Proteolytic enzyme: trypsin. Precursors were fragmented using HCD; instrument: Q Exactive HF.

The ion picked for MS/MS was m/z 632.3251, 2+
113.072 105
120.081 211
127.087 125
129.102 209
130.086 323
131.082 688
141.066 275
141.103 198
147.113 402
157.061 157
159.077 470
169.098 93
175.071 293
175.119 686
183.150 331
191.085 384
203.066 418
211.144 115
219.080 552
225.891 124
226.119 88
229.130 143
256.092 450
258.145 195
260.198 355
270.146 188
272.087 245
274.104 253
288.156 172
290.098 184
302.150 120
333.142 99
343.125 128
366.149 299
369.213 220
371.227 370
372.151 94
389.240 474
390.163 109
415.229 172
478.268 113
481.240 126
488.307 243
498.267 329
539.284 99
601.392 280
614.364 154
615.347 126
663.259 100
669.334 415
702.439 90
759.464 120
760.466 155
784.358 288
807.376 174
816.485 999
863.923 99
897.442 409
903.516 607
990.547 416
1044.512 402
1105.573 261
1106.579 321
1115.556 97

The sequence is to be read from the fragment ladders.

The 2+ precursor ion, m/z 632.3251, has neutral mass 1262.636 Da.

y ions: C-terminus first, starting mass water plus a proton (19.018):
y1 147.113: +128.095 = K
y2 260.198: +113.085 = L/I
y3 389.240: +129.042 = E
y4 488.307: +99.067 = V
y5 601.392: +113.085 = L/I
y6 702.439: +101.047 = T
y7 759.464: +57.025 = G
y8 816.485: +57.021 = G
y9 903.516: +87.031 = S
y10 990.547: +87.031 = S
y11 1105.573: +115.026 = D
Subtract the last y ion from the whole peptide (MH+): 158.07 = a gap that may be A + S, or G + T (this step gives no order)

In the b series, reading runs from the N-terminus and begins at a proton (1.007):
b2 159.077: +158.070 = a gap that may be A + S, or G + T (this step gives no order)
b3 274.104: +115.027 = D
b ion 663.259: +389.155 = a gap (residues unknown)

So far the sequence reads <gap 158.070>DSSGGTLVELK, with masses in place of the unread parts. Leu and Ile weigh the same, so both are written L.

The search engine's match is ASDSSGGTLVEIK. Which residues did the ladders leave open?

158.070 Da is AS, whose residues add up to 158.069.
The whole peptide comes to 1262.635 Da, against 1262.636 measured.

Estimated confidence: almost certain, 99%
Matched peaks: 129.102 y1-H2O, 130.086 y1-NH3, 131.082 a2, 141.066 b2-H2O, 147.113 y1, 157.061 internal-SS-H2O, 159.077 b2, 175.071 internal-SS, 203.066 internal-SD, 256.092 b3-H2O, 260.198 y2, 272.087 internal-SDS-H2O, 274.104 b3, 290.098 internal-SDS, 343.125 b4-H2O, 371.227 y3-H2O, 389.240 y3, 488.307 y4, 601.392 y5, 663.259 b8, 702.439 y6, 759.464 y7, 816.485 y8, 903.516 y9, 990.547 y10, 1105.573 y11, 1106.579 y11 13C
Probably co-isolated: M(+15.99)AFLDGNPPER (2+), giving 175.119 y1, 219.080 b2, 366.149 b3, 498.267 y4, 669.334 y6, 784.358 y7, 897.442 y8, 1044.512 y9, 1115.556 y10